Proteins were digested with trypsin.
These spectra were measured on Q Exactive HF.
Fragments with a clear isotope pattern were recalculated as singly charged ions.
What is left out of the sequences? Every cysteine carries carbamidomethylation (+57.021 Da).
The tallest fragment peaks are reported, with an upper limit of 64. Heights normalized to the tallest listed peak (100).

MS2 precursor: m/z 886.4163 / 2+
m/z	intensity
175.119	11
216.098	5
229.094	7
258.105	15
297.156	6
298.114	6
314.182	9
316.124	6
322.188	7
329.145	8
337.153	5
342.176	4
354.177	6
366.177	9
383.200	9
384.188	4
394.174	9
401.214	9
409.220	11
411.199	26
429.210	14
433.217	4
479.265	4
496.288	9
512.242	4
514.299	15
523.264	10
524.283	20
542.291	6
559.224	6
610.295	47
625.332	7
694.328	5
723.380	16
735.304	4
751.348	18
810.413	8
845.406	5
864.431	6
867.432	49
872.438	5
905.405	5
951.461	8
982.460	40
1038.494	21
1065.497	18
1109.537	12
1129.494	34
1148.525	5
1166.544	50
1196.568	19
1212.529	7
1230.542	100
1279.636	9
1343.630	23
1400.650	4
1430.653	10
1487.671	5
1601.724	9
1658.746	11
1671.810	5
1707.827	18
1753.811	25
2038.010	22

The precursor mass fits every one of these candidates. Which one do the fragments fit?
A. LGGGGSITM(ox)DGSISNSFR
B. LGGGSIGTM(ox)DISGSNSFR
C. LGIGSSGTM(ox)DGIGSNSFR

A fits best. Matched b and y ions: 20 for A, 15 for B and 7 for C.

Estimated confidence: high
Marked peaks: y1+ = 175.119, internal GGGG = 229.094, a5+ = 314.182, y2+ = 322.188, b5+ = 342.176, a6+ = 401.214, y3+ = 409.220, b6-H2O+ = 411.199, b6+ = 429.210, a7+ = 514.299, y4+ = 523.264, b7-H2O+ = 524.283, b7+ = 542.291, y5+ = 610.295, b8-H2O+ = 625.332, y6+ = 723.380, y7+ = 810.413, y8+ = 867.432, b10+ = 905.405, y9+ = 982.460, y10-CH4SO+ = 1065.497, y10+ = 1129.494, y11-CH4SO+ = 1166.544, y11-H2O+ = 1212.529, y11+ = 1230.542, y12-CH4SO+ = 1279.636, y12+ = 1343.630, y13+ = 1430.653, y14+ = 1487.671, y16+ = 1601.724, y17+ = 1658.746